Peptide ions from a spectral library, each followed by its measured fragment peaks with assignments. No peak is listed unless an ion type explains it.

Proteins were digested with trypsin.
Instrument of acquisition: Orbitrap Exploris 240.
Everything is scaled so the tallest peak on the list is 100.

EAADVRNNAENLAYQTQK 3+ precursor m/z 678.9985
173.092	44	a2
201.088	23	b2
230.113	22	int QT
258.144	17	y2-NH3
369.140	27	b4-H2O
376.219	58	y3
462.222	35	b9-H2O++
487.254	22	y4-NH3
504.279	37	y4
667.340	86	y5
738.380	100	y6
824.922	26	y14++
851.459	32	y7
852.397	49	b8-H2O
917.963	19	y16++
923.437	29	b9-H2O
941.436	20	b9
948.480	17	y8-NH3
965.507	58	y8
1052.474	19	b10-H2O
1166.521	36	b11-H2O
1184.539	19	b11
Reliability: 99%